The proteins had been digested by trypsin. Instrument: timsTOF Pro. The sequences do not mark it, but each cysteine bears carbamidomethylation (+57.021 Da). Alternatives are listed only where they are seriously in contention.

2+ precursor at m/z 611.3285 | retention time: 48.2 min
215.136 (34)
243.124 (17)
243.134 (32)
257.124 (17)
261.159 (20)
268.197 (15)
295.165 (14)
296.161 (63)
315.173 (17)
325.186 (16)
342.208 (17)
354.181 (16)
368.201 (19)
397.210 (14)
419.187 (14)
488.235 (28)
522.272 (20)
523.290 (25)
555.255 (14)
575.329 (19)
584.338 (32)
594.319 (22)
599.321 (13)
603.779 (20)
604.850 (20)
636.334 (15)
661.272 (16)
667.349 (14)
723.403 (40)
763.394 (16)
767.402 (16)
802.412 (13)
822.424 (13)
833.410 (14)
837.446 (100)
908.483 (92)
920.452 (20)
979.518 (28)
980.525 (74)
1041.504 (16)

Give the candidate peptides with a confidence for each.
ELAANLSVNYK
Est. probability: 99%

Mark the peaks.
215.14 a2
243.13 b2
257.12 internal AAN
296.16 b3-18
523.29 y4
594.32 b6-18
723.40 y6
837.45 y7
908.48 y8
979.52 y9

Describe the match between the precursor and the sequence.
Against the calculated m/z of 611.3273, the error is +1.9 ppm.

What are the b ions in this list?
b2.

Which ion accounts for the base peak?
At m/z 837.446: y7, corresponding to the last 7 residues (NLSVNYK), charge 1+.